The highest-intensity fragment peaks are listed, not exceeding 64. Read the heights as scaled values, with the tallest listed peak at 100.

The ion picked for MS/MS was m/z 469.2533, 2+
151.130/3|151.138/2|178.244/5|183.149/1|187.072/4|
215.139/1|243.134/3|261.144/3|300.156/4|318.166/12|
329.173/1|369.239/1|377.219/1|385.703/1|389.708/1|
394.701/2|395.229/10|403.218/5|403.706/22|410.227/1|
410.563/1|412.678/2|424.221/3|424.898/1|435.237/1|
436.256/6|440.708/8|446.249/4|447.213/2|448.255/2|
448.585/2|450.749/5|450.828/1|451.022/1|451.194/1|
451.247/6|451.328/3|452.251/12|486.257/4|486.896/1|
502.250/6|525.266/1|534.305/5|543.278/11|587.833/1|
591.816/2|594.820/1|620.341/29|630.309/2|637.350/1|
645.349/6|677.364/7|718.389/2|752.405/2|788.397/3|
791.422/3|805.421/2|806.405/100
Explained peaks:
261.144	y2
318.166	y3
486.257	y5
543.278	y6
630.309	y7
395.229	b4
452.251	b5
620.341	b7
677.364	b8
806.405	b9
243.134	y2-H2O
300.156	y3-H2O
525.266	y6-H2O
377.219	b4-H2O
788.397	b9-H2O
183.149	a2
187.072	int(GE)
First choice: IPPSGPAGEL
Confidence: 0.99
Modifications: none
Chemical formula: C42H68N10O14
Calculated monoisotopic mass: 936.4916 Da
Mass error: +0.4 ppm
Matched intensity: 62%
Cleavages seen: 6 of 9

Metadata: Sample organism: Homo sapiens. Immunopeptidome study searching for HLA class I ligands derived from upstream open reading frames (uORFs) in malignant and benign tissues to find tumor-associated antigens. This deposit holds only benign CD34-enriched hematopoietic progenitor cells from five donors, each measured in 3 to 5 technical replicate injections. The workflow contained no protease digestion step. MS2 fragmentation method: CID.